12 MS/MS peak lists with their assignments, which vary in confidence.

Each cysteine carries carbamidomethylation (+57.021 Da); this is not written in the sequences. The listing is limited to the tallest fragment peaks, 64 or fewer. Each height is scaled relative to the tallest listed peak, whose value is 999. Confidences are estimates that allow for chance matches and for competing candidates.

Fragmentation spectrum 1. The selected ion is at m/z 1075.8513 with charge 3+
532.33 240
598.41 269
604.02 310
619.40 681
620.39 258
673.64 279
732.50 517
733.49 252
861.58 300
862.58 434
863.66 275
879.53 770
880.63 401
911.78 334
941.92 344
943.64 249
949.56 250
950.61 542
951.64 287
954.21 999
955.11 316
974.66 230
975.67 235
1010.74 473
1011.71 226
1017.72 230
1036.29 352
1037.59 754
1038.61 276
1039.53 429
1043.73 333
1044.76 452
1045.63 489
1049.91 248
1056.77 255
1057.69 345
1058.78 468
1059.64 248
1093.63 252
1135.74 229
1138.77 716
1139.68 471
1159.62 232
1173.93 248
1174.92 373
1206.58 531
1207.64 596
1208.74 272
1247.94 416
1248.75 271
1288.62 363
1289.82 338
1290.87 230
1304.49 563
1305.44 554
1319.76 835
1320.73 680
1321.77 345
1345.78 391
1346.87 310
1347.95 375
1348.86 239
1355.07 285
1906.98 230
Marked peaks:
| m/z | ion |
|---|---|
| 532.33 | y4 |
| 619.40 | y5 +S |
| 732.50 | y6 +I |
| 879.53 | y7 +F |
| 950.61 | y8 +A |
| 1037.59 | y9 +S |
| 1906.98 | y18 |
| 954.21 | y18²⁺ |
| 1010.74 | y19²⁺ +L |
| 949.56 | b7 |
| 1093.63 | b9 +SG |
| 1206.58 | b10 +L |
| 604.02 | b10²⁺ |
| 1319.76 | b11 +L |
| 1044.76 | b19²⁺ |
| 1173.93 | b22²⁺ +TSA |
| 1247.94 | b23²⁺ +F |
| 1304.49 | b24²⁺ +I |
| 1347.95 | b25²⁺ +S |
| 1138.77 | b21²⁺ or y10 |
| 620.39 | y5 iso1 |
| 733.49 | y6 iso1 |
| 880.63 | y7 iso1 |
| 951.64 | y8 iso1 |
| 1038.61 | y9 iso1 |
| 1320.73 | b11 iso1 |
Candidate sequences:
1. RYQCDLISGLLPADAADDLTSAFISDLER (confidence 90%)

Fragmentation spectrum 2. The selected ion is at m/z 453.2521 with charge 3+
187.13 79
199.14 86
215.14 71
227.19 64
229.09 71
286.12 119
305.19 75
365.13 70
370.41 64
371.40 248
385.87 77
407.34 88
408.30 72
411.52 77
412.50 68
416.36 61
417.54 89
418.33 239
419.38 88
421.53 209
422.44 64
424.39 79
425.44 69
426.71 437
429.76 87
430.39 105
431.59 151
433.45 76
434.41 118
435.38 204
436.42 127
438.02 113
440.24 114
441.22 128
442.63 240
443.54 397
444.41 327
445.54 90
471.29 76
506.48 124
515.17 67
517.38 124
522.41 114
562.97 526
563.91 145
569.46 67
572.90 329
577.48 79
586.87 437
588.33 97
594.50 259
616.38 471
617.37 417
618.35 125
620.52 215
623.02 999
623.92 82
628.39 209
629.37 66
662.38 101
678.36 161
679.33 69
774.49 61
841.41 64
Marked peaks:
| m/z | ion |
|---|---|
| 305.19 | y3 +SAK |
| 418.33 | y4 +L |
| 517.38 | y5 +V |
| 588.33 | y6 +A |
| 774.49 | y8 +GE |
| 594.50 | y11²⁺ +YHL |
| 623.02 | y12²⁺ +G |
| 471.29 | b4 |
| 385.87 | b7²⁺ +LGE |
| 841.41 | b8 +A |
| 421.53 | b8²⁺ |
| 419.38 | y4 iso1 |
Candidate sequences:
1. IGYHLGEAVLSAK (confidence 99%)

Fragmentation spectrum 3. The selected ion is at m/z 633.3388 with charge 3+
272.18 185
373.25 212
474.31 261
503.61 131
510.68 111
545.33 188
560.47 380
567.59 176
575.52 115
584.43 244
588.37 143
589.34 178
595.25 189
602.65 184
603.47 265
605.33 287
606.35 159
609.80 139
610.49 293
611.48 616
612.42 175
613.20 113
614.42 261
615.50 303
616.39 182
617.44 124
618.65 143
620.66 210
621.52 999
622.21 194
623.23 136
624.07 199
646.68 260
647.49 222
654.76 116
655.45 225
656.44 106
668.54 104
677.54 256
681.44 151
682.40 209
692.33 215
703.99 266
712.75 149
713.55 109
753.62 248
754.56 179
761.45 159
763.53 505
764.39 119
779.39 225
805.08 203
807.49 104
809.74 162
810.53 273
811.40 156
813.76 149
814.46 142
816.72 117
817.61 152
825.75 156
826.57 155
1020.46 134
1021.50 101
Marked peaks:
| m/z | ion |
|---|---|
| 272.18 | y2 +PR |
| 373.25 | y3 +T |
| 474.31 | y4 +T |
| 545.33 | y5 +A |
| 779.39 | y7 +FS |
| 567.59 | y11²⁺ |
| 560.47 | b11²⁺ |
| 677.54 | b13²⁺ +FS |
| 763.53 | b15²⁺ +AT |
| 761.45 | y7-H2O |
Candidate sequences:
1. VTLEQHGAVALFSATTPR (confidence 90%)

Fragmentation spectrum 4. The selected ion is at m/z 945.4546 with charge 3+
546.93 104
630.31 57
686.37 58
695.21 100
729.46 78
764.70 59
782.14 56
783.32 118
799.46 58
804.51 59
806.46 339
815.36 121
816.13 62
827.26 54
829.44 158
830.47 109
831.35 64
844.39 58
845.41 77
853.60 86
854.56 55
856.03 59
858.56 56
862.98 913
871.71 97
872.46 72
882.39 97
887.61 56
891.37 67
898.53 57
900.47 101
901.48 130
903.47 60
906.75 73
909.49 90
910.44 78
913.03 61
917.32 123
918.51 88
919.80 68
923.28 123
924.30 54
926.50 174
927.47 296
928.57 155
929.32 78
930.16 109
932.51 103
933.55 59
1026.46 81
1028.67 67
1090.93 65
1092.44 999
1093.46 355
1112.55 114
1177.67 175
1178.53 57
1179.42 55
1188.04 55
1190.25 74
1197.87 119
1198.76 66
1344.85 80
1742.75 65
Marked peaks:
| m/z | ion |
|---|---|
| 783.32 | y6 |
| 882.39 | y7 +V |
| 1092.44 | y9 +PL |
| 546.93 | y9²⁺ |
| 729.46 | b12²⁺ |
| 815.36 | b14²⁺ +AT |
| 1742.75 | b15 +I |
| 871.71 | b15²⁺ |
| 1026.46 | b18²⁺ +PLV |
| 1344.85 | b23²⁺ |
| 806.46 | b14-H2O²⁺ |
| 862.98 | b15-H2O²⁺ |
| 1093.46 | y9 iso1 |
Candidate sequences:
1. DISYYTVHESYVATIPLVFCEAEK (confidence 90%)

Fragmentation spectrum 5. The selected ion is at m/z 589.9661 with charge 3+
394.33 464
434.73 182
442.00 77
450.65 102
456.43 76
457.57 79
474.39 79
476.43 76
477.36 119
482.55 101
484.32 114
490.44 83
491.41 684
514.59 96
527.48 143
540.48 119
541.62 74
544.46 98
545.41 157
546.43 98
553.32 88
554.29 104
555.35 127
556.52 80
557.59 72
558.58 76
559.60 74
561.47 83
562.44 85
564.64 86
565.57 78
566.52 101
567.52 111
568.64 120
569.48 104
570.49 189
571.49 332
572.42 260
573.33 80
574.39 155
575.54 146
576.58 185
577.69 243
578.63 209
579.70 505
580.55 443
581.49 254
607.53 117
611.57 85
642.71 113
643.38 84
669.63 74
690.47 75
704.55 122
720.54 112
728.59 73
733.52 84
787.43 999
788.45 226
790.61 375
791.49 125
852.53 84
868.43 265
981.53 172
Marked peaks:
| m/z | ion |
|---|---|
| 787.43 | y7 |
| 394.33 | y7²⁺ |
| 607.53 | y11²⁺ |
| 484.32 | b5 |
| 555.35 | b6 +A |
| 868.43 | b9 +GQQ |
| 434.73 | b9²⁺ |
| 981.53 | b10 +L |
| 491.41 | b10²⁺ |
| 788.45 | y7 iso1 |
Candidate sequences:
1. LNAGQAGQQLPDDATLR (confidence 99%)

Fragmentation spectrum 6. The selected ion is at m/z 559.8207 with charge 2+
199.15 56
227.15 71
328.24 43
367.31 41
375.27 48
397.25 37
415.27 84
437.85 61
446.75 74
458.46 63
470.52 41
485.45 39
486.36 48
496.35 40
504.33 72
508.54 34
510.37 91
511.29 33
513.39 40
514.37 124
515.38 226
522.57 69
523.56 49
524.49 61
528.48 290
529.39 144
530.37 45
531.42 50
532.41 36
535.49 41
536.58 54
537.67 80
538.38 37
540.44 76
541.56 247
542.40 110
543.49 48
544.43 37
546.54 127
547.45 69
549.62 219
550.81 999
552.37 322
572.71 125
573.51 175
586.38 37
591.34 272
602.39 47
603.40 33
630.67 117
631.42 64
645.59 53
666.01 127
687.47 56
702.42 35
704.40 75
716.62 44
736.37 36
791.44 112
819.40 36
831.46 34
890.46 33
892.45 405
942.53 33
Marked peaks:
| m/z | ion |
|---|---|
| 375.27 | y3 +SIR |
| 504.33 | y4 +E |
| 591.34 | y5 +S |
| 704.40 | y6 +L |
| 791.44 | y7 +S |
| 892.45 | y8 +T |
| 446.75 | y8²⁺ |
| 227.15 | b2 +LL |
| 328.24 | b3 +T |
| 415.27 | b4 +S |
| 528.48 | b5 +L |
| 831.46 | b8 +SES |
| 486.36 | y4-H2O |
| 687.47 | y6-NH3 |
| 397.25 | b4-H2O |
| 510.37 | b5-H2O |
| 199.15 | a2 |
| 550.81 | precursor-H2O²⁺ |
| 511.29 | b5-H2O iso1 |
Candidate sequences:
1. LLTSLSESIR (confidence 99%)

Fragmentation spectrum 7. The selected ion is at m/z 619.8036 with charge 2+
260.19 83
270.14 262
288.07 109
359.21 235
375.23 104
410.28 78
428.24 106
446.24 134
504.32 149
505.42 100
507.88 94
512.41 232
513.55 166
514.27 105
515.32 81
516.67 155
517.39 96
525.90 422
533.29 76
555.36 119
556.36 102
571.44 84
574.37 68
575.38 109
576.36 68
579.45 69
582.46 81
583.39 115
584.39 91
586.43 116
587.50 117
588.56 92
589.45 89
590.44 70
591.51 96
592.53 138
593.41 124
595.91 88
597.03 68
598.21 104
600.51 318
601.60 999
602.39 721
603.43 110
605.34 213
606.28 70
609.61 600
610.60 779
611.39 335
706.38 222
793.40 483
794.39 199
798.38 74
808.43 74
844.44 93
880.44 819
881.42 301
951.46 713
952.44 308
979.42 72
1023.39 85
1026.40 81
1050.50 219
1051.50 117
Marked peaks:
| m/z | ion |
|---|---|
| 375.23 | y3 +DLK |
| 504.32 | y4 +E |
| 605.34 | y5 +T |
| 706.38 | y6 +T |
| 793.40 | y7 +S |
| 880.44 | y8 +S |
| 951.46 | y9 +A |
| 1050.50 | y10 +V |
| 525.90 | y10²⁺ |
| 288.07 | b3 +STV |
| 359.21 | b4 +A |
| 446.24 | b5 +S |
| 533.29 | b6 +S |
| 979.42 | b10 |
| 270.14 | b3-H2O |
| 428.24 | b5-H2O |
| 260.19 | y2 or a3 |
| 610.60 | precursor-H2O²⁺ |
| 794.39 | y7 iso1 |
| 881.42 | y8 iso1 |
| 952.44 | y9 iso1 |
| 1051.50 | y10 iso1 |
Candidate sequences:
1. STVASSTTEDLK (confidence 99%)

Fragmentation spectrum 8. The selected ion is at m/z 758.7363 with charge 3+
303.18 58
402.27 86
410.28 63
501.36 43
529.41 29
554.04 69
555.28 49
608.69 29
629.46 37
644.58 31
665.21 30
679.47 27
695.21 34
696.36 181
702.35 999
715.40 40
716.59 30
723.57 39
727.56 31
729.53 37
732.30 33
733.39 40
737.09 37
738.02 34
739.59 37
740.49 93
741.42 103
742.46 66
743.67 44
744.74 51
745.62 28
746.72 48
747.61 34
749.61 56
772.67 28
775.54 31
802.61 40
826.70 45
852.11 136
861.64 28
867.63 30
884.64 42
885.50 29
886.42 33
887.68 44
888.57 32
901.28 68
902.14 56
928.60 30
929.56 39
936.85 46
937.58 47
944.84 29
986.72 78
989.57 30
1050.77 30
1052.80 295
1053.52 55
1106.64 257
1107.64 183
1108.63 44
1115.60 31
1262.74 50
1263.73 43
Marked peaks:
| m/z | ion |
|---|---|
| 303.18 | y2 +QR |
| 402.27 | y3 +V |
| 501.36 | y4 +V |
| 629.46 | y5 +Q |
| 989.57 | y8 +TMQ |
| 1052.80 | y18²⁺ |
| 740.49 | y6-NH3 |
Candidate sequences:
1. AVPAQAAYLTLWTMQQVVQR (confidence 50%)
2. AVPAQAAYLTIWTMQQVVQR (confidence 50%)
The sequence fits with Ile and with Leu.

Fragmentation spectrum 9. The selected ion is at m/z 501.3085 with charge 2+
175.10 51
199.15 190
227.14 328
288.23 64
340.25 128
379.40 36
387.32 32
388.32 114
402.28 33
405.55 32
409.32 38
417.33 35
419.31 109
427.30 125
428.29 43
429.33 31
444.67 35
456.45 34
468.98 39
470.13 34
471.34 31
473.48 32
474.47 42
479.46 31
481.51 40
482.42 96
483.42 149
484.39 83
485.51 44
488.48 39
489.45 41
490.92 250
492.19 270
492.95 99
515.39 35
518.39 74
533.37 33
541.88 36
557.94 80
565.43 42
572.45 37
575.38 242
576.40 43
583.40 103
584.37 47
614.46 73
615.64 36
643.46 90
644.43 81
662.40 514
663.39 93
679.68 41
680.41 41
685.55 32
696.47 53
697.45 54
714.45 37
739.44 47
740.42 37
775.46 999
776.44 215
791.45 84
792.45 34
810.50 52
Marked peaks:
| m/z | ion |
|---|---|
| 175.10 | y1 +R |
| 288.23 | y2 +L |
| 419.31 | y3 +M |
| 518.39 | y4 +V |
| 575.38 | y5 +G |
| 662.40 | y6 +S |
| 775.46 | y7 +L |
| 388.32 | y7²⁺ |
| 227.14 | b2 +LL |
| 340.25 | b3 +L |
| 427.30 | b4 +S |
| 484.39 | b5 +G |
| 583.40 | b6 +V |
| 714.45 | b7 +M |
| 402.28 | y3-NH3 |
| 409.32 | b4-H2O |
| 565.43 | b6-H2O |
| 696.47 | b7-H2O |
| 199.15 | a2 |
| 492.19 | precursor-H2O²⁺ |
| 428.29 | b4 iso1 |
| 576.40 | y5 iso1 |
| 584.37 | b6 iso1 |
| 663.39 | y6 iso1 |
| 776.44 | y7 iso1 |
Candidate sequences:
1. LLLSGVMLR (confidence 99%)

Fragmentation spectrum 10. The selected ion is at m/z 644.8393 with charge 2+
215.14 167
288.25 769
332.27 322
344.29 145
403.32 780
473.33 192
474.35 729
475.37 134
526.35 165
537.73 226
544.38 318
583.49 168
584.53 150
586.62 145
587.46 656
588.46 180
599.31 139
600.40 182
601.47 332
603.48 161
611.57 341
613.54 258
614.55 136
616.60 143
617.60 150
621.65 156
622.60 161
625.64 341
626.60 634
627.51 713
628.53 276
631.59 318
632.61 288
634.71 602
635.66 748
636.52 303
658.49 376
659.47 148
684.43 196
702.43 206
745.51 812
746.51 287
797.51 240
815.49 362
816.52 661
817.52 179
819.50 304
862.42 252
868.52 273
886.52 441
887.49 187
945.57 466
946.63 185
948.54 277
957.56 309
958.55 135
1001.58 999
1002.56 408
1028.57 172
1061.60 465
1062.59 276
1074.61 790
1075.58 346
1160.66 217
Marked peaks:
| m/z | ion |
|---|---|
| 332.27 | y3 +ANK |
| 403.32 | y4 +A |
| 474.35 | y5 +A |
| 587.46 | y6 +L |
| 658.49 | y7 +A |
| 745.51 | y8 +S |
| 816.52 | y9 +A |
| 945.57 | y10 +E |
| 1074.61 | y11 +E |
| 215.14 | b2 +TL |
| 344.29 | b3 +E |
| 473.33 | b4 +E |
| 544.38 | b5 +A |
| 702.43 | b7 +SA |
| 815.49 | b8 +L |
| 886.52 | b9 +A |
| 957.56 | b10 +A |
| 1028.57 | b11 +A |
| 526.35 | b5-H2O |
| 684.43 | b7-H2O |
| 797.51 | b8-H2O |
| 868.52 | b9-H2O |
| 635.66 | precursor-H2O²⁺ |
| 475.37 | y5 iso1 |
| 588.46 | y6 iso1 |
| 659.47 | y7 iso1 |
| 746.51 | y8 iso1 |
| 817.52 | y9 iso1 |
| 887.49 | b9 iso1 |
| 946.63 | y10 iso1 |
| 958.55 | b10 iso1 |
| 1075.58 | y11 iso1 |
Candidate sequences:
1. TLEEASALAAANK (confidence 99%)

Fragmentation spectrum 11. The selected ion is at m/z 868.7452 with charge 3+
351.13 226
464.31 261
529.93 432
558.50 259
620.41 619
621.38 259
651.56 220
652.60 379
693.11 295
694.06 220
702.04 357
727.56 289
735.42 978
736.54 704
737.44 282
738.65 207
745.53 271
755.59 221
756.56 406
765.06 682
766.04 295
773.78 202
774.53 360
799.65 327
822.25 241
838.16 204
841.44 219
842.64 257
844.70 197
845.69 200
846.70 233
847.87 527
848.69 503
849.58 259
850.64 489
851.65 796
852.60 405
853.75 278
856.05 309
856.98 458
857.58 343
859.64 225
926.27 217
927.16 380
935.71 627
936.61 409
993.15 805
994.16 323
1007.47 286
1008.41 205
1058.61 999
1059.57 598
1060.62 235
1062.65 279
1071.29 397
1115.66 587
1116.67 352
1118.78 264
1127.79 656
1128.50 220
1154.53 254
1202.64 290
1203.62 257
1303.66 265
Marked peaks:
| m/z | ion |
|---|---|
| 351.13 | y3 +GM[Oxidation]K |
| 464.31 | y4 +L |
| 620.41 | y6 +GV |
| 735.42 | y7 +D |
| 1058.61 | y10 +PLI |
| 529.93 | y10²⁺ |
| 1115.66 | y11 +G |
| 558.50 | y11²⁺ |
| 1202.64 | y12 +S |
| 1303.66 | y13 +T |
| 652.60 | y13²⁺ |
| 799.65 | y15²⁺ +FF |
| 1007.47 | b9 |
| 1154.53 | b10 +F |
| 651.56 | b11²⁺ +F |
| 702.04 | b12²⁺ +T |
| 745.53 | b13²⁺ +S |
| 773.78 | b14²⁺ +G |
| 935.71 | b17²⁺ +PLI |
| 993.15 | b18²⁺ +D |
| 1071.29 | b20²⁺ +GV |
| 1127.79 | b21²⁺ +L |
| 765.06 | b14-H2O²⁺ |
| 1118.78 | b21-H2O²⁺ |
| 822.25 | b15²⁺ or b7 |
| 621.38 | y6 iso1 |
| 1008.41 | b9 iso1 |
| 1059.57 | y10 iso1 |
| 1116.67 | y11 iso1 |
| 1203.62 | y12 iso1 |
Candidate sequences:
1. DRGDTYNGQFFTSGPLIDGVLGM[Oxidation]K (confidence 99%)

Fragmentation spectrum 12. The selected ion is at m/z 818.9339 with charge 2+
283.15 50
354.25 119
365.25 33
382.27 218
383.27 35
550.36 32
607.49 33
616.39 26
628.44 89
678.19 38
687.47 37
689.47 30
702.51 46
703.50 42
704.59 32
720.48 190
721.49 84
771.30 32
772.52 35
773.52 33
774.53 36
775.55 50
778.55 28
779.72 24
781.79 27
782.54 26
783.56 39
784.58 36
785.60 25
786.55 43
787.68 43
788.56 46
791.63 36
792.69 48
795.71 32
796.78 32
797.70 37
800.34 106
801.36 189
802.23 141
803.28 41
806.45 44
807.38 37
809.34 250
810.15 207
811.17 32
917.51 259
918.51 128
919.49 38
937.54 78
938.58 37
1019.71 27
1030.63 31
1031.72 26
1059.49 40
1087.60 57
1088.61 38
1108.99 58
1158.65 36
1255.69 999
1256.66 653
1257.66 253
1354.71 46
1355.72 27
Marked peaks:
| m/z | ion |
|---|---|
| 689.47 | y6 |
| 917.51 | y8 +PM |
| 1030.63 | y9 +L |
| 1087.60 | y10 +G |
| 1158.65 | y11 +A |
| 1255.69 | y12 +P |
| 628.44 | y12²⁺ |
| 1354.71 | y13 +V |
| 283.15 | b3 +GPQ |
| 382.27 | b4 +V |
| 550.36 | b6 +PA |
| 607.49 | b7 +G |
| 720.48 | b8 +L |
| 365.25 | b4-NH3 |
| 702.51 | b8-H2O |
| 800.34 | b9-NH3 |
| 354.25 | a4 |
| 383.27 | b4 iso1 |
| 721.49 | b8 iso1 |
| 918.51 | y8 iso1 |
| 1031.72 | y9 iso1 |
| 1088.61 | y10 iso1 |
| 1256.66 | y12 iso1 |
| 1355.72 | y13 iso1 |
Candidate sequences:
1. GPQVPAGLPMTEAQLK (confidence 90%)

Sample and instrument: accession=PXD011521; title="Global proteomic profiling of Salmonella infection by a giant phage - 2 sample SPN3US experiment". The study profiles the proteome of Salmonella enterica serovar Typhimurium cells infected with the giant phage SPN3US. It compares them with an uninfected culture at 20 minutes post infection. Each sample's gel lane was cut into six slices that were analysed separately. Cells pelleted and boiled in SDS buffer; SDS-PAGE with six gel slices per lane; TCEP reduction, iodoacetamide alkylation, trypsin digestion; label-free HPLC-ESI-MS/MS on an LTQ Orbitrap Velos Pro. Protease for the digest: trypsin. For these measurements the instrument was LTQ Orbitrap Velos. Fragment masses are of low resolution, good to about 0.5 m/z.